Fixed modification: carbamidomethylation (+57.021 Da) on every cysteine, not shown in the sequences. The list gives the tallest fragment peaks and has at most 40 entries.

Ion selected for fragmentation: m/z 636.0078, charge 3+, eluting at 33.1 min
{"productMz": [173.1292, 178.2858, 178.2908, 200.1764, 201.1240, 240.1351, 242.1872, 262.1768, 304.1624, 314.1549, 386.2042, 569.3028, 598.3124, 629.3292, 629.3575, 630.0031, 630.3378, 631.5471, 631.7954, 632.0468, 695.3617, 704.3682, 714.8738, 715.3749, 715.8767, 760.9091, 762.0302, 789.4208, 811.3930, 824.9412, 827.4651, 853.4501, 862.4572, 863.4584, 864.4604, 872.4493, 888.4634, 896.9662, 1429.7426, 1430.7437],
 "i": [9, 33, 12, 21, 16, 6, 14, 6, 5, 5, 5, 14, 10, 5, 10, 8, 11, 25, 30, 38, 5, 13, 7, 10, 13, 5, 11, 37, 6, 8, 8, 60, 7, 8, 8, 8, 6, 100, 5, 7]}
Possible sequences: no peptide assigned

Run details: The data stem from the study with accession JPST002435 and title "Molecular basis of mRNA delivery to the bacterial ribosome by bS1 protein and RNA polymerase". Sample: Escherichia coli. The sample: fraction: peptide SEC fraction 9. The proteins had been digested by trypsin. Instrument: Orbitrap Fusion Lumos; fragmentation: HCD.